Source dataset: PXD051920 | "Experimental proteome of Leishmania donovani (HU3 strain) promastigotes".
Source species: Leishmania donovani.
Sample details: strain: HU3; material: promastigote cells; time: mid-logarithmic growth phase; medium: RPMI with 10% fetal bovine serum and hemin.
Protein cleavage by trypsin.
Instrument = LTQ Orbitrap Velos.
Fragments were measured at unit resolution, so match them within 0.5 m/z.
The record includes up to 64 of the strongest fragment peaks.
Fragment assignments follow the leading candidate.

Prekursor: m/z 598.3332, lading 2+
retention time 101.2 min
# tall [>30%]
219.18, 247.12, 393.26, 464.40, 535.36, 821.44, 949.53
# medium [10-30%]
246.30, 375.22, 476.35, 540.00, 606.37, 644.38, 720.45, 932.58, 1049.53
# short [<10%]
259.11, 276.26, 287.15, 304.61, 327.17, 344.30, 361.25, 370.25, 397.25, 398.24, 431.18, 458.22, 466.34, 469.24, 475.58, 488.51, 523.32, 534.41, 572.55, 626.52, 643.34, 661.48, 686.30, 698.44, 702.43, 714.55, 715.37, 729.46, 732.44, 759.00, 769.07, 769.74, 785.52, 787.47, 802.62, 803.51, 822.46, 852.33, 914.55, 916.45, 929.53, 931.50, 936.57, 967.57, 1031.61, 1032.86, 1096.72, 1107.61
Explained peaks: y2 +VK (246.30), y3 +F (393.26), y4 +A (464.40), y5 +A (535.36), y6 +A (606.37), y7 +N (720.45), y8 +T (821.44), y9 +Q (949.53), y10 +F (1096.72), b2 +VF (247.12), b3 +Q (375.22), b4 +T (476.35), b6 +NA (661.48), b7 +A (732.44), b10 +AFV (1049.53), y7-18 (702.43), y9-18 (931.50), y9-18^2+ (466.34), y10-18^2+ (540.00), b4-18 (458.22), b6-18 (643.34), b6-17 (644.38), b7-17 (715.37), b8-18 (785.52), b10-18 (1031.61), a2 (219.18), b9-18 or y9-17 (932.58), y8 M+1 (822.46)
Matches:
1) VFQTNAAAFVK (99%)
PTMs: none; Elemental formula: C56H86N14O15; Theoretical neutral mass: 1194.6397 Da; Source protein: IgE-dependent histamine-releasing factor, putative (CGC20_12155, A0A3S7WYJ2); Protein positions: 110-120; Organism: Leishmania donovani; Measured neutral mass: 1194.652 Da